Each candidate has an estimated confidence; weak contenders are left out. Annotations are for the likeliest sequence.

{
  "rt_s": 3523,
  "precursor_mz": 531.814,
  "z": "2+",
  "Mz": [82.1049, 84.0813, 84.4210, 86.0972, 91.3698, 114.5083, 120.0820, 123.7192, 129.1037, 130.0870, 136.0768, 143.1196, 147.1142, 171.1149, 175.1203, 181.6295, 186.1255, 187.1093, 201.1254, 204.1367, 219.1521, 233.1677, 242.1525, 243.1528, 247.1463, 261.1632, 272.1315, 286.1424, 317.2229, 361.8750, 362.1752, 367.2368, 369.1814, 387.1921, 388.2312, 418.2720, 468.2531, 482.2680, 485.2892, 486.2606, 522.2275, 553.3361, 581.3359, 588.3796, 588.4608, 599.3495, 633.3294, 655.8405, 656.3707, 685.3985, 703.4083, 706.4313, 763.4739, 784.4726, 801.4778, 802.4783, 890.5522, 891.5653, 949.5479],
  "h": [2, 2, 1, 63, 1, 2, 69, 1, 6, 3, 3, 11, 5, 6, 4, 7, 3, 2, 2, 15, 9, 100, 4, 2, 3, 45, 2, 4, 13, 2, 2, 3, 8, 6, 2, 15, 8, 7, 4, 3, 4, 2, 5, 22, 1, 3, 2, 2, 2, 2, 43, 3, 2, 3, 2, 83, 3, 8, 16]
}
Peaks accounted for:
y1	147.1142
y2	204.1367
y3	317.2229
y4	418.2720
y6	588.3796
y7	703.4083
y8	802.4783
y9	949.5479
b2	261.1632
y1-H2O	129.1037
y1-NH3	130.0870
y2-H2O	186.1255
y2-NH3	187.1093
y7-H2O	685.3985
y8-H2O	784.4726
b2-H2O	243.1528
a2	233.1677
internal GL-CO	143.1196
internal GL	171.1149
internal FV-CO	219.1521
internal FV	247.1463
internal DGL	286.1424
internal FVD	362.1752
internal DGLT	387.1921
imm. K-NH3	84.0813
imm. L/I	86.0972
imm. F	120.0820
Candidates, best first:
  LFVDGLTIGK (0.99)
PTMs: none
Chemical formula: C50H83N11O14
Theoretical neutral mass: 1061.6121 Da
Matched intensity: 84%
Stretches of unproven order: G5-L6

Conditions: This sample is of Arabidopsis thaliana origin. Conditions of this sample: material: seedlings; time: 1 week old; genotype: gyf-1 complemented with pGYF1-GYF1-GFP; treatment: GFP-Trap pull-down; extract: GFP-Trap immunoprecipitate, on-bead digest. Peptides were generated by digestion with trypsin. The mass spectrometer used was Orbitrap Eclipse, with HCD as the fragmentation method.